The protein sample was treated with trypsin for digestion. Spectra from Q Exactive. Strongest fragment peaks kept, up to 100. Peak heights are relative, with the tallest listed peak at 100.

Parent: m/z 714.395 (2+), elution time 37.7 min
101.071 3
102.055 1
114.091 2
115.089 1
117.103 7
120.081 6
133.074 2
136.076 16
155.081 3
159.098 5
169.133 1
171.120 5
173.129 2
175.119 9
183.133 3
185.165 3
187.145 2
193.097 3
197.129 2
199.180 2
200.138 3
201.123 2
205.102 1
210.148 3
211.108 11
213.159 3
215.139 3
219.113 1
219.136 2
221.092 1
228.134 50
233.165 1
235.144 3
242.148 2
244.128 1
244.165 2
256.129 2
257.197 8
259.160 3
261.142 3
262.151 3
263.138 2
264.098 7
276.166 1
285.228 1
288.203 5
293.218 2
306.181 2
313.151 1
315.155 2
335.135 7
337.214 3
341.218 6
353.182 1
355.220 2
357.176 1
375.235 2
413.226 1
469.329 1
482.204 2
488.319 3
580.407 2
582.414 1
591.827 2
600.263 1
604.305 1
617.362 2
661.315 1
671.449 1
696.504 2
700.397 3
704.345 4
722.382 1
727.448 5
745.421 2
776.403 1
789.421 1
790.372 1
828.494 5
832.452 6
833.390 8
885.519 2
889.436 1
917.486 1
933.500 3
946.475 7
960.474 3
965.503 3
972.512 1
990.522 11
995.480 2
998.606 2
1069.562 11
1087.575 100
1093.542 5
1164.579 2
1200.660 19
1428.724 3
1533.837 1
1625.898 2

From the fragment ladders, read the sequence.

A neutral mass of 1426.775 Da follows from the precursor at m/z 714.395 with charge 2+.

y ladder from the C-terminus, baseline water + proton = 19.018:
y1 175.119: +156.101 = R
y2 262.151: +87.032 = S
y3 375.235: +113.084 = L/I
y4 488.319: +113.084 = L/I
y5 617.362: +129.043 = E
y6 745.421: +128.059 = Q
y7 832.452: +87.031 = S
y8 933.500: +101.048 = T
y9 990.522: +57.022 = G
y10 1087.575: +97.053 = P
y11 1200.660: +113.085 = L/I
Going from the last y ion to the whole peptide (MH+): 227.12 = a gap that fits A + R, or L/I + N, or Q + V (order open)

b ions in order from the N-terminus, measured from a proton (1.007):
b2 228.134: +227.127 = a gap that fits A + R, or L/I + N, or Q + V (order open)
b3 341.218: +113.084 = L/I

These singly charged ions give only part of the sequence: [227.127 Da]LPGTSQELLSR. L is written for L/I.

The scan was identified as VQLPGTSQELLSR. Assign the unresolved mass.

- VQ: calculated 227.127, observed 227.127
The whole peptide comes to 1426.778 Da, against 1426.775 measured.

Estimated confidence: 0.99
Fragment matches: 101.071: Imm-Q, 102.055: Imm-E, 155.081: internal-PG, 173.129: internal-LS-CO, 175.119: y1, 200.138: a2, 201.123: internal-LS, 211.108: b2-NH3, 228.134: b2, 242.148: internal-QL, 256.129: internal-PGT, 262.151: y2, 341.218: b3, 375.235: y3, 488.319: y4, 591.827: y11-H2O++, 600.263: internal-PGTSQE, 617.362: y5, 745.421: y6, 832.452: y7, 933.500: y8, 972.512: y9-H2O, 990.522: y9, 1069.562: y10-H2O, 1087.575: y10, 1200.660: y11
Looks chimeric with: ADIGIAVADATDAAR, 2+, precursor 715.37. Ions: 357.176: b4, 604.305: y6, 790.372: y8, 889.436: y9, 960.474: y10